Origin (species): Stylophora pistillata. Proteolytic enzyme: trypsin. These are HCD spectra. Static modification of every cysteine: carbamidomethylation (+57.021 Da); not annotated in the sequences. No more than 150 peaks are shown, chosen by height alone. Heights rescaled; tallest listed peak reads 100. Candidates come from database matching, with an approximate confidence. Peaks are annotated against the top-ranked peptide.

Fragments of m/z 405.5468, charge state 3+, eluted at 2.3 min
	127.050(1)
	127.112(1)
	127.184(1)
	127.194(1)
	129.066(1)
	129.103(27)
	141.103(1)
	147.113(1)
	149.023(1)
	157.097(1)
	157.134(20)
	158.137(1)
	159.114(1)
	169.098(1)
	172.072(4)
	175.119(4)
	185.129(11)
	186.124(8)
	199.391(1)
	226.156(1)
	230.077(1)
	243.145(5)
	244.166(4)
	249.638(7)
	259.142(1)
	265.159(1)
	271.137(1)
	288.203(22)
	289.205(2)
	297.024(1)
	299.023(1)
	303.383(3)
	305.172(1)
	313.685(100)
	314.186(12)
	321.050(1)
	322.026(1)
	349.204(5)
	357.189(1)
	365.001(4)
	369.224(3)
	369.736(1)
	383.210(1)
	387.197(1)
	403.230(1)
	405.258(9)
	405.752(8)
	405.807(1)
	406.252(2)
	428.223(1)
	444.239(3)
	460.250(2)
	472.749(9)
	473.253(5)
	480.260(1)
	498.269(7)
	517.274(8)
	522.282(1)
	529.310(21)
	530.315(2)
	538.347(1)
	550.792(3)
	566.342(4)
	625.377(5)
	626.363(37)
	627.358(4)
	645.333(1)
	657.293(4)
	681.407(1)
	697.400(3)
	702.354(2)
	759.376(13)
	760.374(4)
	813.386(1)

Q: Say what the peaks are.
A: 175.119: y1 +R, 288.203: y2 +I, 403.230: y3 +D, 460.250: y4 +G, 517.274: y5 +G, 259.142: y5^2, 645.333: y7 +GA, 702.354: y8 +G, 759.376: y9 +G, 444.239: y10^2 +K, 472.749: y11^2 +G, 522.282: y12^2 +V, 550.792: y13^2 +G, 172.072: b3 +GGG, 271.137: b4 +V, 243.145: a4, 289.205: y2 iso1, 473.253: y11^2 iso1, 760.374: y9 iso1

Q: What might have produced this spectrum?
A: GGGVGKGGGAGGDIR
Match probability: 99%
Runners-up: none